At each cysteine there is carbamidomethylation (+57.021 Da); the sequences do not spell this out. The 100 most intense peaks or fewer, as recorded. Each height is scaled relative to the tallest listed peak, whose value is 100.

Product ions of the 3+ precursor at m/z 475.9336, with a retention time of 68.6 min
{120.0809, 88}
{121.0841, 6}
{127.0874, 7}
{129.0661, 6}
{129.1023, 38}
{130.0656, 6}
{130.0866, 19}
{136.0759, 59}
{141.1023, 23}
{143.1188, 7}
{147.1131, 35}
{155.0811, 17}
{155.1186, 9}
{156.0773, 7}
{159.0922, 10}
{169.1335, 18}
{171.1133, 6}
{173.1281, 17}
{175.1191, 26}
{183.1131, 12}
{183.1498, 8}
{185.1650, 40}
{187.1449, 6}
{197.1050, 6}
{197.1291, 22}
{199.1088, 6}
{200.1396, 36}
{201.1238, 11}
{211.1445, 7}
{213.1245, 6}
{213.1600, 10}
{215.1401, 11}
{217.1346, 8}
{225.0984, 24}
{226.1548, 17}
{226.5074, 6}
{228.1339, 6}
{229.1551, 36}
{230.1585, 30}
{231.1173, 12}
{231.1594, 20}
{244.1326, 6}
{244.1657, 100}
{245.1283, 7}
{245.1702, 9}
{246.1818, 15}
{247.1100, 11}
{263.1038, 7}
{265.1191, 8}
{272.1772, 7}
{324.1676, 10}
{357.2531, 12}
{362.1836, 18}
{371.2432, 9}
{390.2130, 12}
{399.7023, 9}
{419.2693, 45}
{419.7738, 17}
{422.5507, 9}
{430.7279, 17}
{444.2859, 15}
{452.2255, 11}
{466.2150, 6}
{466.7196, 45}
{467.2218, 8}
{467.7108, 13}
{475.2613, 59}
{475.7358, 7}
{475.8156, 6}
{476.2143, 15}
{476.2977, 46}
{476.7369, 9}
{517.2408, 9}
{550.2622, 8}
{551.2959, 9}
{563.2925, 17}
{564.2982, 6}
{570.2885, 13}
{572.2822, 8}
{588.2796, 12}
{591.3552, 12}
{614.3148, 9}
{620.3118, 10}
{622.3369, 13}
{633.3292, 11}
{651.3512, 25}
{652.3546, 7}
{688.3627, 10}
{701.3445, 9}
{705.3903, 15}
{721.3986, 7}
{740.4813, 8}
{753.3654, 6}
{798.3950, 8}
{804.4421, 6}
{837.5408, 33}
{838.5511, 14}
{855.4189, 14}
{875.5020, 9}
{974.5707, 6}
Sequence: NLSHVAVNFSLPK
Conf.: confident
Mods: none
Molecular formula: C65H104N18O18
Theoretical neutral mass: 1424.7776 Da
Error: +1.0 ppm
Matched intensity: 30%
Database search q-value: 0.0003
Protein match: 60S ribosomal protein L9B (RPL9B, A0ABP0CZ82)
Residues: 37-49
Fragment assignments: imm(F) at 120.0809, imm(F) 13C at 121.0841, y1-H2O at 129.1023, y1-NH3 at 130.0866, y1 at 147.1131, a2 at 200.1396, y2-H2O at 226.1548, b2 at 228.1339, y2 at 244.1657, y2 13C at 245.1702, int(SHV) at 324.1676, y3 at 357.2531, y4 at 444.2859, b4 at 452.2255, b5 at 551.2959, y5 at 591.3552, b6 at 622.3369, y6-NH3 at 688.3627, y6 at 705.3903, b7 at 721.3986, y8 at 875.5020, y9 at 974.5707

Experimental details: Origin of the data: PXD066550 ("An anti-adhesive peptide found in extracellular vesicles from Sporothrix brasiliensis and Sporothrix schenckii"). organism=Sporothrix sp. Extracellular vesicles were isolated from two sporotrichosis agents, Sporothrix brasiliensis and Sporothrix schenckii, grown on solid medium, and their protein cargo was characterised by label-free proteomics to find shared and species-specific components. Three biological replicates per species were run, mostly in technical duplicate. Protein cleavage by trypsin. The measurements used Orbitrap Exploris 480 as the mass spectrometer and HCD for fragmentation.